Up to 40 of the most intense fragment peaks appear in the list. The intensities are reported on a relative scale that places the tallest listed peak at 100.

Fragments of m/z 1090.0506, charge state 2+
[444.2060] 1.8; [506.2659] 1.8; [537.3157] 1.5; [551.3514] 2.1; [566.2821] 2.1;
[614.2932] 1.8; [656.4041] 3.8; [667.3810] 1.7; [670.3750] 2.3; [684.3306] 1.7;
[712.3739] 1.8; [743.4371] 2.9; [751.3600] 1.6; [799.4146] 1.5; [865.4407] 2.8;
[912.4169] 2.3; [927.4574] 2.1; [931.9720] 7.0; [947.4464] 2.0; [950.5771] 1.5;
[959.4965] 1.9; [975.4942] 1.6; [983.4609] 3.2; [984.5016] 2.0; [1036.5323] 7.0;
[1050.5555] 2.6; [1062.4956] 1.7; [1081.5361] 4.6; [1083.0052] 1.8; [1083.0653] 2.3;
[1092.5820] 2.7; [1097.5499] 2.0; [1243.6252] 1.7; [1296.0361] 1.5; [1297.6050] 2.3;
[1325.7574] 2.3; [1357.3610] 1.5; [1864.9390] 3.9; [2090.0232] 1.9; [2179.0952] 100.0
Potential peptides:
- LPQLVDMSAQIASGMAYVER (confidence 0.60)
Neutral mass: 2178.087 Da
Fragment annotation:
551.35 b5
566.28 y4
912.42 y8
983.46 y9
1081.54 p-NH3++
2179.10 p

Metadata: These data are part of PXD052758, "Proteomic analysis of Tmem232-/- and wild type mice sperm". The sample was obtained from Mus musculus. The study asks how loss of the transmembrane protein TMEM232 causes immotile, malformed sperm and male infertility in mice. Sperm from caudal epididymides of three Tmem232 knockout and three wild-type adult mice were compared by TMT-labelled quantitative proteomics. Recorded for this sample: material: sperm from caudal epididymis; time: 8 weeks old; multiplexed genotypes: Tmem232 knockout and wild type. Digestion was done with trypsin. The instrument was timsTOF Pro. Note that fragments of known charge are reported as if singly charged.